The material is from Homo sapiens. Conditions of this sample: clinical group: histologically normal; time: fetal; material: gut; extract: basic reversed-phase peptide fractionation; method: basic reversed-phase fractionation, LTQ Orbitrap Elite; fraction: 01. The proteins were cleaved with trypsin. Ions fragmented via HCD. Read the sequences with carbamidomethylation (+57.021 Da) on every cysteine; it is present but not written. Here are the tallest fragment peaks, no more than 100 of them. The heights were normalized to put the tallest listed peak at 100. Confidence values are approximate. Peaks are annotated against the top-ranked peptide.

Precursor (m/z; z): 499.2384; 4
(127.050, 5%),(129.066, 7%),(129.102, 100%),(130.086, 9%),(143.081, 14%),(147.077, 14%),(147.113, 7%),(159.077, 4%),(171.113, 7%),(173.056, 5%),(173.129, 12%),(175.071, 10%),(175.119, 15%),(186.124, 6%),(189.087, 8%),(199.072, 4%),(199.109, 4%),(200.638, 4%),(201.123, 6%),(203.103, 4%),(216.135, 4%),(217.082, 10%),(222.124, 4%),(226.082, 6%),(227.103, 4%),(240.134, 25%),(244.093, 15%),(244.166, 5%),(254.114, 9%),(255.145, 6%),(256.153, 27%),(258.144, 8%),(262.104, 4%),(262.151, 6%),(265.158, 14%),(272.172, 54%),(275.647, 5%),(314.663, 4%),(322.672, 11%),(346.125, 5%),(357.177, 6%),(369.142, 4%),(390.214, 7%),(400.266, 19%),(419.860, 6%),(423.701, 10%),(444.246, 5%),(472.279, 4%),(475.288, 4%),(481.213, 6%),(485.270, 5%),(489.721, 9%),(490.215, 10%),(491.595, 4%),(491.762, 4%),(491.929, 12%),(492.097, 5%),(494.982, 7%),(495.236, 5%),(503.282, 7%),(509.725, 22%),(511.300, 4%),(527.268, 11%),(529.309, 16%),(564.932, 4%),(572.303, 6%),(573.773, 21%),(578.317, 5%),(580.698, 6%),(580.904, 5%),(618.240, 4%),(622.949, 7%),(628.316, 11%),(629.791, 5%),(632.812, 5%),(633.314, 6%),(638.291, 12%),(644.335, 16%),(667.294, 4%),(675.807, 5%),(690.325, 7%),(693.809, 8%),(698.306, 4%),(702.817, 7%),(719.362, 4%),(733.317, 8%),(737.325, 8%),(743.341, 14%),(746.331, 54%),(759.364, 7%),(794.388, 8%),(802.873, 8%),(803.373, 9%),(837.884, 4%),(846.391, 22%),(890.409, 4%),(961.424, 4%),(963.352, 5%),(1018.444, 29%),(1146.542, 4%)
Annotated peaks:
- 175.119: y1 +R
- 272.172: y2 +P
- 400.266: y3 +K
- 200.638: y3^2
- 529.309: y4 +E
- 265.158: y4^2
- 644.335: y5 +D
- 322.672: y5^2
- 759.364: y6 +D
- 846.391: y7 +S
- 423.701: y7^2
- 961.424: y8 +D
- 481.213: y8^2
- 1018.444: y9 +G
- 509.725: y9^2
- 1146.542: y10 +K
- 573.773: y10^2
- 638.291: y11^2 +E
- 702.817: y12^2 +E
- 746.331: y13^2 +S
- 802.873: y14^2 +I
- 216.135: b2 +KS
- 503.282: b5 +SSI
- 719.362: b7 +SE
- 675.807: b13^2
- 733.317: b14^2 +D
- 255.145: y2-NH3
- 511.300: y4-H2O
- 256.153: y4-H2O^2
- 693.809: y12-H2O^2
- 737.325: y13-H2O^2
- 837.884: y15-NH3^2
- 199.109: b2-NH3
- 143.081: b3-H2O^2
- 485.270: b5-H2O
- 572.303: b6-H2O
- 667.294: b13-NH3^2
- 475.288: a5
- 494.982: precursor-NH3^4
- 147.077: internal SS-CO
- 173.056: internal GD
- 173.129: internal SI-CO
- 175.071: internal SS
- 186.124: internal KG
- 189.087: internal SE-CO
- 199.072: internal SE-H2O
- 201.123: internal SI
- 217.082: internal SE
- 240.134: internal EK-H2O
- 244.093: internal SSS-H2O
- 258.144: internal EK
- 262.104: internal SSS
- 346.125: internal SEE
- 495.236: precursor-NH3^4 13C
- 803.373: y14^2 13C
Best hit: KSSSISEEKGDSDDEKPR [99%]
PTMs: none; Calculated monoisotopic mass: 1992.9236 Da; Precursor mass error: +0.4 ppm; Explained intensity: 63%; Protein: Apoptotic chromatin condensation inducer in the nucleus (ACIN1, Q9UKV3); Location: 205-222; Species: Homo sapiens; Neutral mass: 1992.924 Da; Residues whose order the peaks leave open: K1-S2